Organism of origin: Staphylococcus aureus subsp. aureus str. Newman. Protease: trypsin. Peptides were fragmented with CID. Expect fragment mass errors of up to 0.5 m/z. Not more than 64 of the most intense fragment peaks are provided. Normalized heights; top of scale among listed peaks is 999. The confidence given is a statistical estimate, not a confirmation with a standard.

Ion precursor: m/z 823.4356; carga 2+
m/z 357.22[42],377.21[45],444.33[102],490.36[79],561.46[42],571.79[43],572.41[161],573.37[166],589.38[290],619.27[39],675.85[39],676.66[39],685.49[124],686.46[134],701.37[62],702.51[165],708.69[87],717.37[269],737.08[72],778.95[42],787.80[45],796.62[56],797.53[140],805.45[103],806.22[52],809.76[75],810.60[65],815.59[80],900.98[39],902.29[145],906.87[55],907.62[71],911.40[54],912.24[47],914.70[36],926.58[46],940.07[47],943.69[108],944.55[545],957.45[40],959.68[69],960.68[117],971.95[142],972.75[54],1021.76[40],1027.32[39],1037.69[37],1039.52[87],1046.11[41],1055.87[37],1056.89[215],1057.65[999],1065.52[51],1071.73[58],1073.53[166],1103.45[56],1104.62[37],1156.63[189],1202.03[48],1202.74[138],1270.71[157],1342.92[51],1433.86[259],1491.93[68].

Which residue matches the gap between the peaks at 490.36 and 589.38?
Delta = 99.02; match: valine (V) (residue mass 99.07).

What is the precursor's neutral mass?
1644.857 Da, found by subtracting 1.00728 from the m/z and multiplying the difference by 2.

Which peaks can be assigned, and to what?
[(357.22, "y3"), (444.33, "y4"), (573.37, "y5"), (686.46, "y6"), (815.59, "y7"), (944.55, "y8"), (1057.65, "y9"), (1156.63, "y10"), (1270.71, "y11"), (1433.86, "y12"), (717.37, "y12^2"), (490.36, "b4"), (589.38, "b5"), (702.51, "b6"), (960.68, "b8"), (1202.74, "b10"), (1491.93, "b13"), (797.53, "y7-H2O"), (926.58, "y8-H2O"), (1039.52, "y9-H2O"), (708.69, "y12-H2O^2"), (572.41, "b5-NH3"), (685.49, "b6-NH3"), (1342.92, "b12-H2O"), (561.46, "a5")]

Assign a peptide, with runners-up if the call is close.
VIYNVIEEIESAMK[Label:13C(6)15N(2)], 99%

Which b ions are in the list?
b4, b5, b6, b8, b10 and b13.

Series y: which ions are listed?
y3, y4, y5, y6, y7, y8, y9, y10, y11 and y12.

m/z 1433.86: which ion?
The identity of the m/z 1433.86 peak is y12: the last 12 residues (YNVIEEIESAMK), charge 1+.

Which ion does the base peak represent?
At m/z 1057.65: y9, corresponding to the last 9 residues (IEEIESAMK), charge 1+.